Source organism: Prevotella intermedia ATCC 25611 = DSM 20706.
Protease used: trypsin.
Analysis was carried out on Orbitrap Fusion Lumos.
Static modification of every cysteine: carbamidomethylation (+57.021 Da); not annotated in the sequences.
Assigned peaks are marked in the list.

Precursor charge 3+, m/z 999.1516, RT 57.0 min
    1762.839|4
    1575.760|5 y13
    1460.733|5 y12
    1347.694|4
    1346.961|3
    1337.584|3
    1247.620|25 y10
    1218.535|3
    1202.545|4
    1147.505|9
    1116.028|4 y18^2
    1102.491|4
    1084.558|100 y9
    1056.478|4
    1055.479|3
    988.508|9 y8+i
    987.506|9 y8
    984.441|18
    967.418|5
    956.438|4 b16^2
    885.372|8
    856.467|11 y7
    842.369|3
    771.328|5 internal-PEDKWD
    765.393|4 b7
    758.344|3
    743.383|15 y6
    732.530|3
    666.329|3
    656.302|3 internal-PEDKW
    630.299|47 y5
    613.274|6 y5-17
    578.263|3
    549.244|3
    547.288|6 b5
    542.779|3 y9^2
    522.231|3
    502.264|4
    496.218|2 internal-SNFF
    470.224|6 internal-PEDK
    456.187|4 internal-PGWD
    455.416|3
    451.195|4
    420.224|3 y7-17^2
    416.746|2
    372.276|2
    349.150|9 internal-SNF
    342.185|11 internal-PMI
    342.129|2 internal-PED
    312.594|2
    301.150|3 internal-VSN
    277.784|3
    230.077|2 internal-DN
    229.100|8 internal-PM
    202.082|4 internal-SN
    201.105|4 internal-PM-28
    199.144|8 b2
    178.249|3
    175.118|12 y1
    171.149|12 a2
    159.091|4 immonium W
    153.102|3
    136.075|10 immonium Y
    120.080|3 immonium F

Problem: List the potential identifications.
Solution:
1. VVSNFFAPEDKWDNVYPMIIPGWDR | 0.99

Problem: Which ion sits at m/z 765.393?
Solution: m/z 765.393 is identified as b7, representing the first 7 residues (VVSNFFA), charge 1+.